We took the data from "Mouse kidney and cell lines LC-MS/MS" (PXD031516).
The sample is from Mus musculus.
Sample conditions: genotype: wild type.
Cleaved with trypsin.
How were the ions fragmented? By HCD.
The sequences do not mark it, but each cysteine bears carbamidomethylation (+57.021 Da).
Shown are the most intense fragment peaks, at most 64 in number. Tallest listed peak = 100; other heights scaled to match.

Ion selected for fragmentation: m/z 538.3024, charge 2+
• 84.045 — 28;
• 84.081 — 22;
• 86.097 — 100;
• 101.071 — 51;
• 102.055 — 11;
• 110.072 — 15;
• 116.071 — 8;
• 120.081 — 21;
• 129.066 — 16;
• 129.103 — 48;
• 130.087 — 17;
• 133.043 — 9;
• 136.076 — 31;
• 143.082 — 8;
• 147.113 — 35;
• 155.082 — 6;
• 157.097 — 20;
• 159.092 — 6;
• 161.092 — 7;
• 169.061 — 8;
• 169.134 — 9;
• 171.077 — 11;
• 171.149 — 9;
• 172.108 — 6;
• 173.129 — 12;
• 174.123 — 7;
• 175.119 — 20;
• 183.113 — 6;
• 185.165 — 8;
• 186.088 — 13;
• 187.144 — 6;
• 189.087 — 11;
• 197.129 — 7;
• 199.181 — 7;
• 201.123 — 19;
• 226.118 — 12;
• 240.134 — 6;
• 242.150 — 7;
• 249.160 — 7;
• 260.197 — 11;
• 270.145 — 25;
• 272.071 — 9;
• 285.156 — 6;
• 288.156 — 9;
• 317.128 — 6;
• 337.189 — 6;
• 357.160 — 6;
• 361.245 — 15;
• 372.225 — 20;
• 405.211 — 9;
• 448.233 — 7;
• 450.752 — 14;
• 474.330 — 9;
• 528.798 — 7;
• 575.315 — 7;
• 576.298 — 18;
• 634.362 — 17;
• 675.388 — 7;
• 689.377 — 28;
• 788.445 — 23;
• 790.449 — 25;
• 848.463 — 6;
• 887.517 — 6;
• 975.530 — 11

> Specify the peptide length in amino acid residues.
Residue count: 9.

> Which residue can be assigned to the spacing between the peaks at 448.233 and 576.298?
The separation is 128.065, consistent with glutamine (Q) at residue mass 128.059.

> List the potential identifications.
STVVLQCLR, very strong

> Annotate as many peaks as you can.
mz,ion
84.045,Q-NH3 immonium
86.097,L/I immonium
101.071,Q immonium
133.043,C(cam) immonium
161.092,a2+
171.077,b2-H2O+
175.119,y1+
189.087,b2+
270.145,b3-H2O+
288.156,b3+
448.233,y3+
576.298,y4+
689.377,y5+
788.445,y6+
887.517,y7+

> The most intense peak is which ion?
You are looking at L/I immonium at m/z 86.097, which corresponds to the immonium ion of leucine or isoleucine.

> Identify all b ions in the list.
b2 and b3.